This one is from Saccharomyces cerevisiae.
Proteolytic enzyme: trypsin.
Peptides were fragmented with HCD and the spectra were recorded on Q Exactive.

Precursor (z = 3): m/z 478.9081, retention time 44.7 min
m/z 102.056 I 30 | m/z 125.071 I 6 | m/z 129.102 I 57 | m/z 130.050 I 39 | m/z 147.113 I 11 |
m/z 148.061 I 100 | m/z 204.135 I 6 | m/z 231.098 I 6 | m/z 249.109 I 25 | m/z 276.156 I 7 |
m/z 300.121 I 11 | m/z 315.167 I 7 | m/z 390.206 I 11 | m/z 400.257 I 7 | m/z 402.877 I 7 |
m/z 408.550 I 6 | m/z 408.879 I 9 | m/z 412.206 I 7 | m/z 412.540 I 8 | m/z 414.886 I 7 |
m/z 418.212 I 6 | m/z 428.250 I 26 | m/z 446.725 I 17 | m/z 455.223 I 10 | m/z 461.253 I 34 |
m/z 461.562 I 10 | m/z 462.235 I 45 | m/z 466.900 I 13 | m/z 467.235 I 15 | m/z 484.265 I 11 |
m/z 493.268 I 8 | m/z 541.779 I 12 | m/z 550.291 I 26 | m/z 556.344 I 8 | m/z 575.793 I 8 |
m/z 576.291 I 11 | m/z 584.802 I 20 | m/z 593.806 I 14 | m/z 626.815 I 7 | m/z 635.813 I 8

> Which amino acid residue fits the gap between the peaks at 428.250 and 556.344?
Taking the difference yields 128.094, in agreement with lysine (K), residue mass 128.095.

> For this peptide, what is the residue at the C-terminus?
E, glutamate.

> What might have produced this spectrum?
KGEIKPSSGTNSTE (prob. 99%)

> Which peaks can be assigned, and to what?
y1 = 148.06; y1-H2O = 130.05; imm(E) = 102.06; b11²⁺ = 550.29; b4 = 428.25; y2 = 249.11; b12-H2O²⁺ = 584.80; b12²⁺ = 593.81; b11-NH3²⁺ = 541.78; b10-H2O²⁺ = 484.27; b10²⁺ = 493.27; b13-NH3²⁺ = 635.81; b5 = 556.34; b3 = 315.17; a4 = 400.26; y2-H2O = 231.10

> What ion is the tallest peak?
The ion at m/z 148.061 is y1, corresponding to the last residue (E), charge 1+.